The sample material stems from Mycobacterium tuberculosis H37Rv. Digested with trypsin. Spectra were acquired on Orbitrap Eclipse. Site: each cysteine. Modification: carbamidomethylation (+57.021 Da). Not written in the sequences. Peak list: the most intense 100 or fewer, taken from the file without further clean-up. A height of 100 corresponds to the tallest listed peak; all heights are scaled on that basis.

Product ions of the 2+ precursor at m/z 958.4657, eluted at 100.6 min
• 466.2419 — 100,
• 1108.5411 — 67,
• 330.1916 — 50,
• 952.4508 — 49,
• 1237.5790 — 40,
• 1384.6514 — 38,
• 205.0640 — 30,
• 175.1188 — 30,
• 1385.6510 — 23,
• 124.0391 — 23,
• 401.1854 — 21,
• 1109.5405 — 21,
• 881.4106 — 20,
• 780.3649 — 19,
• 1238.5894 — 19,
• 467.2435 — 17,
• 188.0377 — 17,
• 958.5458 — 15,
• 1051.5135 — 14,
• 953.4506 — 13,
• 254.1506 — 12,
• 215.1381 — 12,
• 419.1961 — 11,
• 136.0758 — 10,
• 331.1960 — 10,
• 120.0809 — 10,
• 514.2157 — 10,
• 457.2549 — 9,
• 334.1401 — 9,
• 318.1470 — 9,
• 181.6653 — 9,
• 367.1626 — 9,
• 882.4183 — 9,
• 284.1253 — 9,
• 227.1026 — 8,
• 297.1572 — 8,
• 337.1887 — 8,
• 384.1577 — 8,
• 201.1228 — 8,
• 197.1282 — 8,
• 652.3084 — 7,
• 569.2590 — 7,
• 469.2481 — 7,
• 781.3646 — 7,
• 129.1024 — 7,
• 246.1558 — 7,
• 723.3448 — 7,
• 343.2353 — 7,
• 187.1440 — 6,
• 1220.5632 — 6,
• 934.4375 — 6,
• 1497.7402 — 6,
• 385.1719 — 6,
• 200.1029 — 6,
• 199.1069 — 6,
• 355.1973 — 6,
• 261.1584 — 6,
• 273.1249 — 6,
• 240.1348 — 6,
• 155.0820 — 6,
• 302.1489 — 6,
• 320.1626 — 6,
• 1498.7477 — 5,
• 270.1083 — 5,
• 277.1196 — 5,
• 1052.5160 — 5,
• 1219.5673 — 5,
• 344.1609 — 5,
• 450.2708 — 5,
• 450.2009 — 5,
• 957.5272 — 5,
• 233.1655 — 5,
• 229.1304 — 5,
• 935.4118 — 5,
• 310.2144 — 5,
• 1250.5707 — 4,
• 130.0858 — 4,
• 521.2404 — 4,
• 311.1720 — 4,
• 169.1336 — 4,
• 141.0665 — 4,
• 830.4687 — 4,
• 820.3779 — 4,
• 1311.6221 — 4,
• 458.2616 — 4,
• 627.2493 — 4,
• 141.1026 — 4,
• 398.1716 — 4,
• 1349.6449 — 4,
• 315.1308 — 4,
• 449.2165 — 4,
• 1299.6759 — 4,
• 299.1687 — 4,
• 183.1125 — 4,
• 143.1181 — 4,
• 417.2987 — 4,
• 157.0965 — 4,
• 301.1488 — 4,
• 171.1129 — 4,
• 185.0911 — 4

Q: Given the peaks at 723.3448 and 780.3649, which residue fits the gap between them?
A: Taking the difference yields 57.0201, in agreement with glycine (G), residue mass 57.0215.

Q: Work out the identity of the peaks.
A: 120.08 is immonium F | 129.10 is internal GV-CO | 136.08 is immonium Y | 141.07 is b2-CH4SO | 143.12 is internal VA-CO | 157.10 is internal GV | 171.11 is internal VA | 175.12 is y1 | 187.14 is internal LT-CO | 197.13 is internal LT-H2O | 200.10 is internal GAA | 205.06 is b2 | 215.14 is internal LT | 229.13 is y2-NH3 | 233.17 is internal LF-CO | 246.16 is y2 | 254.15 is b3-CH4SO | 261.16 is internal LF | 277.12 is internal FE | 301.15 is internal ATGA | 315.13 is internal GAAD | 318.15 is b3 | 334.14 is internal FEG | 355.20 is b4-CH4SO | 401.19 is b4-H2O | 419.20 is b4 | 449.22 is y4-NH3 | 466.24 is y4 | 467.24 is y4 M+1 | 652.31 is y6 | 723.34 is y7 | 780.36 is y8 | 781.36 is y8 M+1 | 881.41 is y9 | 882.42 is y9 M+1 | 934.44 is y10-H2O | 935.41 is y10-NH3 | 952.45 is y10 | 953.45 is y10 M+1 | 1051.51 is y11 | 1052.52 is y11 M+1 | 1108.54 is y12 | 1109.54 is y12 M+1 | 1219.57 is y13-H2O | 1220.56 is y13-NH3 | 1237.58 is y13 | 1238.59 is y13 M+1 | 1384.65 is y14 | 1385.65 is y14 M+1 | 1497.74 is y15 | 1498.75 is y15 M+1

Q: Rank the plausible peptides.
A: {"GM(ox)LTLFEGVATGAADGYAR": 0.99}

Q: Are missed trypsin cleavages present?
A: No.

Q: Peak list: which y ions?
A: y1, y2, y4, y6, y7, y8, y9, y10, y11, y12, y13, y14 and y15.

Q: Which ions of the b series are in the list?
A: b2, b3 and b4.

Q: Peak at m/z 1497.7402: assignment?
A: The ion y15 gives the peak at m/z 1497.7402; it corresponds to the last 15 residues (LFEGVATGAADGYAR), charge 1+.